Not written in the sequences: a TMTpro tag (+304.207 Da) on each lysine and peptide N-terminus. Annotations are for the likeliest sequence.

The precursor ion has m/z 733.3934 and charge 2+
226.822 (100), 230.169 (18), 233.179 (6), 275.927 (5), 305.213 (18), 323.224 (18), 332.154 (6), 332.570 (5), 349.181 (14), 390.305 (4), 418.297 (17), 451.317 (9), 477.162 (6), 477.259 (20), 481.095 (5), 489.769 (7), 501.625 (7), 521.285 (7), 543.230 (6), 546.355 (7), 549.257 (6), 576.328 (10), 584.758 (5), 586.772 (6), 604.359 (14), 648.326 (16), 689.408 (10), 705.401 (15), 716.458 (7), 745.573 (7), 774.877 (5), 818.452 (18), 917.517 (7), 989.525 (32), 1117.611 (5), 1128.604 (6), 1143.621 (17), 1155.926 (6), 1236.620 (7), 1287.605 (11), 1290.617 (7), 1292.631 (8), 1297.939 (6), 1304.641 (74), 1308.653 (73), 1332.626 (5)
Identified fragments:
305.213	whole tag
332.154	y3-17
349.181	y3
477.259	b2
549.257	y5
576.328	b3
648.326	y6
689.408	b4
818.452	b5
917.517	b6
989.525	y9
1117.611	b8
Ranking: {"GDVIQ(+0.98)VAESSR": "secure"}
Mods: deamidation on Q5
Formula: C55[13C]7H105N15[15N]2O23
Monoisotopic mass: 1464.7745 Da
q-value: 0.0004
Neutral mass: 1464.772 Da

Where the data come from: Protease: trypsin. Note that the instrument was Orbitrap Fusion Lumos.